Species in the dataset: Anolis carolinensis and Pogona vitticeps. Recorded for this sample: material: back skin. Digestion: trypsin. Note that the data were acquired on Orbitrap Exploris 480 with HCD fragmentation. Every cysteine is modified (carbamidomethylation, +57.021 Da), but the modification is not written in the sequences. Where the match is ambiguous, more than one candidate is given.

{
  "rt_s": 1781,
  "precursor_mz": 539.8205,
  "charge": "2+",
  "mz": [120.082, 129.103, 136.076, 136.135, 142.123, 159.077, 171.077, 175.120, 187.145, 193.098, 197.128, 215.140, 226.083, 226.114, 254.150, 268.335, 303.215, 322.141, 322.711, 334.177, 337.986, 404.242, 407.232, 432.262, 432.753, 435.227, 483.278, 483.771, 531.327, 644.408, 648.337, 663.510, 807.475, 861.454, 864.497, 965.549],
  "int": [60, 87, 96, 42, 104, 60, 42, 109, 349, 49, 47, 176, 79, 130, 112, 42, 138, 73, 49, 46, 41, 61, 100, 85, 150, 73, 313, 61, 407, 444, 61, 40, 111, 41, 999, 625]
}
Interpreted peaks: {"y1 +R": 175.120, "y2 +K": 303.215, "y3 +E": 432.262, "y4 +V": 531.327, "y5 +I": 644.408, "y5(2+)": 322.711, "y6 +Y": 807.475, "y6(2+)": 404.242, "y7 +G": 864.497, "y7(2+)": 432.753, "y8 +T": 965.549, "y8(2+)": 483.278, "b2 +IT": 215.140, "b4 +GY": 435.227, "b2-18": 197.128, "b3-18": 254.150, "a2": 187.145, "a4": 407.232, "int. TG": 159.077, "int. TGY": 322.141, "int. GYI": 334.177, "Imm-Y": 136.076}
Peptide call: ITGYIVEKR (prob. 99%)
Calculated monoisotopic mass: 1077.6182 Da
Mass error: +7.6 ppm
Explained intensity: 84%
Cleavages seen: 8 of 8
Observed mass: 1077.626 Da